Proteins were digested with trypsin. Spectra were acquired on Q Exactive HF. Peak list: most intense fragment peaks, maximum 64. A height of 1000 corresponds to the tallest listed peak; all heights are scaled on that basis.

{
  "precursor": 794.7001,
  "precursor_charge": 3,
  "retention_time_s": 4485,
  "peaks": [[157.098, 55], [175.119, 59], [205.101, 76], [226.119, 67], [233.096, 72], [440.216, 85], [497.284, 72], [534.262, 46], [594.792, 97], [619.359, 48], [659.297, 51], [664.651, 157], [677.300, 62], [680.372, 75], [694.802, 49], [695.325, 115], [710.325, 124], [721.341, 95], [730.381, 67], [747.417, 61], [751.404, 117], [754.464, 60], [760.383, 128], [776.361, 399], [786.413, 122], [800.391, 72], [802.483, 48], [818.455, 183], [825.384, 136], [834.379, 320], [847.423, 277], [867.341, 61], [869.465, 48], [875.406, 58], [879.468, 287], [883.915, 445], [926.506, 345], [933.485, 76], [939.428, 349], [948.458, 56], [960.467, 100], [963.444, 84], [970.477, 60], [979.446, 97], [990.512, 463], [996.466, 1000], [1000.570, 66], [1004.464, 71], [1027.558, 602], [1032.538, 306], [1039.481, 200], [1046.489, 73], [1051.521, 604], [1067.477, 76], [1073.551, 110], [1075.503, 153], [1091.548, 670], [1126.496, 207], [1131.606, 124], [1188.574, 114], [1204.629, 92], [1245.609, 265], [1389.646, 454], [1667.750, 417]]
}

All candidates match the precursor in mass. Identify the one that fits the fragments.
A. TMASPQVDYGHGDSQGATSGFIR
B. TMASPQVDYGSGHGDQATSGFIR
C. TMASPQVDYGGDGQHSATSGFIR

Answer: B
b and y ion matches: 11 for A, 17 for B and 11 for C.

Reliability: almost certain, 99%
Identified fragments: y19^2+ = 996.466, y10 = 1051.521, y14 = 1389.646, y17^2+ = 883.915, y16 = 1667.750, y18-NH3^2+ = 939.428, y16^2+ = 834.379, y8 = 879.468, y12 = 1245.609, y21^2+ = 1075.503, y16-H2O^2+ = 825.384, y7 = 751.404, y14^2+ = 695.325, y11 = 1188.574, y11^2+ = 594.792, int. PQVD = 440.216, a2 = 205.101, y6 = 680.372, b2 = 233.096, int. PQ = 226.119, y1 = 175.119, y17-NH3^2+ = 875.406, b14^2+ = 694.802